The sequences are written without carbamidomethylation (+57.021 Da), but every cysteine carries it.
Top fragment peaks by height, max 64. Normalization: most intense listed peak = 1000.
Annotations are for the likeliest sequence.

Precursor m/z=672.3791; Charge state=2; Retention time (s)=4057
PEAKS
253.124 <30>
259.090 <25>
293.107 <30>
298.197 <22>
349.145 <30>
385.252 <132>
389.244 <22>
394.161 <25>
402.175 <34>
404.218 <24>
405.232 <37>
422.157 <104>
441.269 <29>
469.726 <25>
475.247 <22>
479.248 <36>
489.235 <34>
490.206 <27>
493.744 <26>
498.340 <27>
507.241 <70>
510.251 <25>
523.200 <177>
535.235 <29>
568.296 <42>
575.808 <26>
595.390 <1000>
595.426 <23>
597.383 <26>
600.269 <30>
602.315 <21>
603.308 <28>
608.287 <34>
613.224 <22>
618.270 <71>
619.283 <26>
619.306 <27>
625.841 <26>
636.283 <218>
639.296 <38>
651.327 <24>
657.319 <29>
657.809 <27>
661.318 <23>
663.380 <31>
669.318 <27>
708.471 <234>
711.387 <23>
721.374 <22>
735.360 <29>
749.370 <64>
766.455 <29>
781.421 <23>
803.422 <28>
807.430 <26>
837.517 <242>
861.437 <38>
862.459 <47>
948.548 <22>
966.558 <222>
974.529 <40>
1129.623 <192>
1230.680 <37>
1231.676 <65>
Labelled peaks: 385.252 is y3+ +PIR | 498.340 is y4+ +L | 595.390 is y5+ +P | 298.197 is y5++ | 708.471 is y6+ +I | 837.517 is y7+ +E | 966.558 is y8+ +E | 1129.623 is y9+ +Y | 1230.680 is y10+ +T | 507.241 is b4+ | 636.283 is b5+ +E | 749.370 is b6+ +I | 948.548 is y8-H2O+ | 489.235 is b4-H2O+ | 618.270 is b5-H2O+ | 479.248 is a4+ | 608.287 is a5+ | 721.374 is a6+ | 663.380 is precursor-H2O++ | 259.090 is int EE | 394.161 is int TYE | 422.157 is int YEE | 523.200 is int TYEE | 535.235 is int YEEI
Candidates:
* ITYEEIPLPIR (confidence 0.99)
Monoisotopic mass: 1342.7497 Da; Backbone bonds with an ion: 8 of 10; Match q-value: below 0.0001; Observed mass: 1342.744 Da

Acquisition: The origin of the sample is Homo sapiens. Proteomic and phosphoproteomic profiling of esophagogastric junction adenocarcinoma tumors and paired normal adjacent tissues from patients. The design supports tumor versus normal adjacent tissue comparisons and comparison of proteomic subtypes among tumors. Sample conditions: material: esophagogastric junction tissue. Digestion enzyme: trypsin. Data were collected on autoflex.